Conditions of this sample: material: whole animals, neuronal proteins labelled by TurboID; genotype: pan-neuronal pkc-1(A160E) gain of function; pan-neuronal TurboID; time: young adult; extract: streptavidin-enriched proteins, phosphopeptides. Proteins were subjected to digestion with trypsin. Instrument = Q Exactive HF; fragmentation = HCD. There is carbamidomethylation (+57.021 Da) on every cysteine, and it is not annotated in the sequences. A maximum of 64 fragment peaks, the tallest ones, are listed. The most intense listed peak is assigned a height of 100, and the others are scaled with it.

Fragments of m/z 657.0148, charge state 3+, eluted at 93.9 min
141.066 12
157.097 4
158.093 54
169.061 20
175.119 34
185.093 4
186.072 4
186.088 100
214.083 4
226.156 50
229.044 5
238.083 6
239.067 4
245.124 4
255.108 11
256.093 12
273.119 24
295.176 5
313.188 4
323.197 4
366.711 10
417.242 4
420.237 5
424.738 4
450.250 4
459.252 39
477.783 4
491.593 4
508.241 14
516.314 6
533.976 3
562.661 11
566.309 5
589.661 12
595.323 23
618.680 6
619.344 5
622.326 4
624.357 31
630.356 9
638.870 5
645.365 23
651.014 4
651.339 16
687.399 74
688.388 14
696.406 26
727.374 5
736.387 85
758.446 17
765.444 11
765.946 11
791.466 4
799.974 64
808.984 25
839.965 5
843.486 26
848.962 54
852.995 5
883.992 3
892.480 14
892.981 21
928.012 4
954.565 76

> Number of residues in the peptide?
Its length is 17 residues.

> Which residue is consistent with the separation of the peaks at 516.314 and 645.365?
Difference 129.051, in line with glutamate (E) (residue mass 129.043).

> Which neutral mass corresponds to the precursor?
1968.023 Da, obtained as 3 × (m/z − 1.00728).

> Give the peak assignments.
157.097 [int SP-CO], 158.093 [a2], 169.061 [b2-NH3], 175.119 [y1], 185.093 [int SP], 186.088 [b2], 226.156 [int PK], 245.124 [a3], 255.108 [b3-H2O], 256.093 [b3-NH3], 273.119 [b3], 295.176 [int SPK-H2O], 313.188 [int SPK], 417.242 [y3], 424.738 [b8++], 459.252 [b9-H3PO4++], 477.783 [y8++], 508.241 [b9++], 516.314 [y4], 566.309 [y14+++], 595.323 [b6], 624.357 [parent-H3PO4+++], 638.870 [y11-H3PO4++], 645.365 [y5], 651.014 [parent-H2O+++], 651.339 [parent-NH3+++], 687.399 [y12-H3PO4++], 727.374 [b13++], 736.387 [y12++], 758.446 [y6], 799.974 [y14-H3PO4++], 839.965 [y14-H2O++], 843.486 [y15-H3PO4++], 848.962 [y14++], 892.480 [y15++], 892.981 [y15++ M+1], 928.012 [y16++], 954.565 [y8]

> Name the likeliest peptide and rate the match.
NASPKPPRS(ph)PVLEVLER - 99%